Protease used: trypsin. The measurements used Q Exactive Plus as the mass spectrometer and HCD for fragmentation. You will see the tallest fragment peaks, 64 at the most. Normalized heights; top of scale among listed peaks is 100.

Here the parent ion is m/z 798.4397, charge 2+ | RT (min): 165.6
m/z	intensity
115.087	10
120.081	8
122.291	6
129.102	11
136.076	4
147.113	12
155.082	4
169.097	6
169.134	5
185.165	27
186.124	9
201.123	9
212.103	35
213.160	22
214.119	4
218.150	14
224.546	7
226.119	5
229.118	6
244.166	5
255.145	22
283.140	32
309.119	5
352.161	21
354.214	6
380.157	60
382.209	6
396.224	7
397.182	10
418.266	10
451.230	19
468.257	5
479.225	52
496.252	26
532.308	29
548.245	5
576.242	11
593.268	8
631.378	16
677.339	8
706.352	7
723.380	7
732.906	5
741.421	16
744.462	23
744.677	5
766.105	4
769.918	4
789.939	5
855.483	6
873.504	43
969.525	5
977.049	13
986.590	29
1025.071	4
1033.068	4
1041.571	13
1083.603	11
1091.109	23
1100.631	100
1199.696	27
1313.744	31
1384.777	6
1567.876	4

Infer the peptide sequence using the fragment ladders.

The precursor is at m/z 798.4397, its charge is 2+, and its neutral mass is 1594.865 Da.

For the y series, read from the C-terminus and start from water plus a proton (19.018):
y1 147.113: +128.095 = K
y2 218.150: +71.037 = A
y4 418.266: +200.116 = a gap (could be L/I + S, or T + V, in either order)
y5 532.308: +114.042 = N
y6 631.378: +99.070 = V
y7 744.462: +113.084 = L/I
y8 873.504: +129.042 = E
y9 986.590: +113.086 = L/I
y10 1100.631: +114.041 = N
y11 1199.696: +99.065 = V
y12 1313.744: +114.048 = N
y13 1384.777: +71.033 = A
Whole peptide (MH+) minus the last y ion: 211.10 = a gap (could be N + P, in either order)

Beginning at a proton (1.007), read the b ions from the N-terminus:
b? 212.103: +211.096 = a gap (could be N + P, in either order)
b? 283.140: +71.037 = A
b? 397.182: +114.042 = N
b? 496.252: +99.070 = V
b? 723.380: +227.128 = a gap (could be A + R, or L/I + N, or Q + V, in either order)

Result: [211.096]ANVNLELVN[200.116]AK, incomplete where a mass is shown. Read L as L or I.

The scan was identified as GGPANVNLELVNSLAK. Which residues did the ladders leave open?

211.096 = GGP (calculated 211.096)
200.116 = SL (calculated 200.116)
Its calculated mass is 1594.868 Da, and the precursor gives 1594.865.

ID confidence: firm, 99%
Ions assigned: [(129.102, "y1-H2O"), (147.113, "y1"), (155.082, "internal GP"), (169.097, "internal PA"), (185.165, "internal LV-CO"), (186.124, "internal NV-CO"), (201.123, "y2-NH3"), (212.103, "b3"), (213.160, "internal LV"), (214.119, "internal NV"), (218.150, "y2"), (226.119, "internal GPA"), (255.145, "a4"), (283.140, "b4"), (380.157, "b5-NH3"), (382.209, "internal PANV"), (397.182, "b5"), (418.266, "y4"), (468.257, "a6"), (479.225, "b6-NH3"), (496.252, "b6"), (532.308, "y5"), (593.268, "b7-NH3"), (631.378, "y6"), (706.352, "b8-NH3"), (723.380, "b8"), (732.906, "y14-NH3 2+"), (741.421, "y14 2+"), (744.462, "y7"), (873.504, "y8"), (986.590, "y9"), (1083.603, "y10-NH3"), (1100.631, "y10"), (1199.696, "y11"), (1313.744, "y12"), (1384.777, "y13")]